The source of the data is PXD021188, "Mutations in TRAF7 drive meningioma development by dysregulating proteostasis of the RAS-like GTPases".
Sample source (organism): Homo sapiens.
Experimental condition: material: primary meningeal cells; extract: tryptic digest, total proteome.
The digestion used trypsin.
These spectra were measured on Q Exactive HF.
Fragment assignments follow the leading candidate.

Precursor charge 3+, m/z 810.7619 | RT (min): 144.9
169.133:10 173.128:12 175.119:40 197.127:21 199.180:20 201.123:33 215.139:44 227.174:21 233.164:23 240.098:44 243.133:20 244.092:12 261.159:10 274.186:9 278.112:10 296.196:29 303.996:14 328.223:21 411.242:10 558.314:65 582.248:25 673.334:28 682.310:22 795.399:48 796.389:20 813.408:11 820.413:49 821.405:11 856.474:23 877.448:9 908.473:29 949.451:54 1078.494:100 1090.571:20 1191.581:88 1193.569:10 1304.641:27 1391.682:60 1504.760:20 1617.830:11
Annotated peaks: {"y1": 175.119, "y2": 274.186, "y3": 411.242, "y4": 558.314, "y5": 673.334, "y6": 820.413, "y7": 949.451, "y8": 1078.494, "y9": 1191.581, "y10": 1304.641, "y11": 1391.682, "y12": 1504.760, "b7": 813.408, "b2-NH3": 240.098, "b5-NH3": 582.248, "b6-H2O": 682.310, "b7-H2O": 795.399, "b7-NH3": 796.389, "b8-H2O": 908.473, "int. VT-CO": 173.128, "int. TL-H2O": 197.127, "int. LL-CO": 199.180, "int. VT": 201.123, "int. TL": 215.139, "int. LL": 227.174, "int. LE": 243.133, "int. EN": 244.092, "int. TLL": 328.223}
Candidate sequences:
* QQENVTLLLSLLEEFDFHVR, probability 99%
Elemental formula: C110H172N28O34
Backbone bonds with an ion: 13 of 19
Protein match: General vesicular transport factor p115 (USO1, O60763)
Protein positions: 120-139
Species: Homo sapiens
Order taken from the database: Q1-L7